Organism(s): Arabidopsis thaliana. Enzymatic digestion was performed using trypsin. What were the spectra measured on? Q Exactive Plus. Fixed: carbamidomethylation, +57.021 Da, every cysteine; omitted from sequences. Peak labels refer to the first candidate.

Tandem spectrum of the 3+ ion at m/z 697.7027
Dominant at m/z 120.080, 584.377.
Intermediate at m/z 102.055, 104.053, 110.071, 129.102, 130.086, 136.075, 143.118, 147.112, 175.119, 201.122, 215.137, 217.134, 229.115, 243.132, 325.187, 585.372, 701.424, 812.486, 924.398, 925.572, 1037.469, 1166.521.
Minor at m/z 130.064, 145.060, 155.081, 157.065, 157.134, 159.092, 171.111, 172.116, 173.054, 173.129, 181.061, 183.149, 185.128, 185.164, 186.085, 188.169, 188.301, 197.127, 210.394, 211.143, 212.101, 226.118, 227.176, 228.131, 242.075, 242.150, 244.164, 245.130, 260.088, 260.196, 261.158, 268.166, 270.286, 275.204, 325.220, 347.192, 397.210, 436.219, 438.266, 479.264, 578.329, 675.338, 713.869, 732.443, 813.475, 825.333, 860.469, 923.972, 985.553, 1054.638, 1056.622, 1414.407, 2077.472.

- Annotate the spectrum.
  * 147.11 = y1+ +K
* 260.20 = y2+ +L
* 244.16 = y4++ +NL
* 584.38 = y5+ +P
* 812.49 = y7+ +DL
* 925.57 = y8+ +L
* 173.05 = b2+ +DG
* 260.09 = b3+ +S
* 825.33 = b8+
* 924.40 = b9+ +V
* 1037.47 = b10+ +L
* 1166.52 = b11+ +E
* 129.10 = y1-H2O+
* 130.09 = y1-NH3+
* 242.08 = b3-H2O+
* 145.06 = a2+
* 325.19 = int LPN
* 438.27 = int LPNL
* 102.06 = imm(E)
* 110.07 = imm(H)

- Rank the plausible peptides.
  {"DGSEALHDVLELDLPNLLK": "99%"}

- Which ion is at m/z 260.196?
  The ion observed at m/z 260.196 is y2+. It represents the last 2 residues (LK), charge 1+.

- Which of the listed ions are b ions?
  b2, b3, b8, b9, b10 and b11.

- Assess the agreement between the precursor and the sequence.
  The calculated m/z is 697.7038, so the error is -1.6 ppm.